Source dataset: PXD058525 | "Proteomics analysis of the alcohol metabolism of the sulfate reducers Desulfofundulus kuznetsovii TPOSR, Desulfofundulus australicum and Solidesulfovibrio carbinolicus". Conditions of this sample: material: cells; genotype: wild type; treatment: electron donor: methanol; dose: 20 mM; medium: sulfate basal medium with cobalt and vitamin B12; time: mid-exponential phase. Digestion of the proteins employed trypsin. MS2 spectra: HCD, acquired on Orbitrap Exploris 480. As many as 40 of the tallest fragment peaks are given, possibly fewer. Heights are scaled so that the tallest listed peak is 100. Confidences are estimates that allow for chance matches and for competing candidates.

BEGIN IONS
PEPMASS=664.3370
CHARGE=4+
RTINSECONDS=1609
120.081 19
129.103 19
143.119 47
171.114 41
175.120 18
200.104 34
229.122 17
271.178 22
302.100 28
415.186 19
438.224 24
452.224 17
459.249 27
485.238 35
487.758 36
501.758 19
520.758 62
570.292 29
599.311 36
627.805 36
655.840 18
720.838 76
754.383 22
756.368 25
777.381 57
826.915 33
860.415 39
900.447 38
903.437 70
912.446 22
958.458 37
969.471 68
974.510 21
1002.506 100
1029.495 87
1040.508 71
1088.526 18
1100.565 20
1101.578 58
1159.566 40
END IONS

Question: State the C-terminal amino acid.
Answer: Arginine (R).

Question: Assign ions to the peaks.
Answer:
175.12 y1 +R
459.25 y3 +HF
754.38 y6 +GTH
912.45 y8 +GT
969.47 y9 +G
485.24 y9++
1040.51 y10 +A
520.76 y10++
570.29 y11++ +V
627.81 y12++ +D
720.84 y14++ +DA
777.38 y15++ +L
826.92 y16++ +V
756.37 b7
903.44 b8 +F
452.22 b8++
1002.51 b9 +V
501.76 b9++
1101.58 b10 +V
900.45 b18++
974.51 a9
143.12 VA-CO internal
171.11 VA internal
229.12 LD internal
302.10 DAD internal
415.19 LDAD internal
120.08 imm F

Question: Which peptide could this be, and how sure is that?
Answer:
1. LAGQRDDFVVLDADVAGGTGTHHFR - firm, 98%

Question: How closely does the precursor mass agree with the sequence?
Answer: Theoretical m/z = 664.3322, thus error = +7.2 ppm.